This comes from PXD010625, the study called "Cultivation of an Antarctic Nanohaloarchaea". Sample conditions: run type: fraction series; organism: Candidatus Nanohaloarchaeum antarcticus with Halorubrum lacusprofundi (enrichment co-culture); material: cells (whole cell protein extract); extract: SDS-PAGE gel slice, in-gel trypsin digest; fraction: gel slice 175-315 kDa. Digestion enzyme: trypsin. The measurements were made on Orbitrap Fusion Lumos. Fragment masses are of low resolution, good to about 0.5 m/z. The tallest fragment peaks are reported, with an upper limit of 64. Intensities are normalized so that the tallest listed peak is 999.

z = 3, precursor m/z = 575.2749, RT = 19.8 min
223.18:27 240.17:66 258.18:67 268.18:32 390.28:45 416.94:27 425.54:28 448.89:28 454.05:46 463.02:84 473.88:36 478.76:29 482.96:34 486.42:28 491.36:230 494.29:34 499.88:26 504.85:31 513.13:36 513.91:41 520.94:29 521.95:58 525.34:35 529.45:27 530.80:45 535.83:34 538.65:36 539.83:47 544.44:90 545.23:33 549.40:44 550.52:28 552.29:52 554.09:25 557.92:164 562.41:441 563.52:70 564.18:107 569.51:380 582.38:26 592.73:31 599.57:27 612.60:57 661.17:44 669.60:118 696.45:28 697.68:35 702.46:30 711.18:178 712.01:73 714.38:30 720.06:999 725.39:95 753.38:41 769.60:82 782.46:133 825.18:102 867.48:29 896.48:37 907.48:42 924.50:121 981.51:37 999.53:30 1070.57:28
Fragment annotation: [(390.28, "y3"), (491.36, "y4"), (562.41, "y5"), (725.39, "y6"), (782.46, "y7"), (896.48, "y8"), (448.89, "y8++"), (612.60, "y11++"), (669.60, "y12++"), (720.06, "y13++"), (769.60, "y14++"), (999.53, "b9"), (544.44, "y5-H2O"), (711.18, "y13-H2O++"), (268.18, "b2-H2O"), (924.50, "b8-H2O"), (463.02, "b8-H2O++"), (569.51, "parent-H2O+++"), (563.52, "y5 isotope")]
Peptide candidates:
* E(+57.02)VTNRNGNGYATNTR | 0.50
* (+57.02)-EVTNRNGNGYATNTR | 0.35
Localization is not certain.
Precursor neutral mass: 1722.803 Da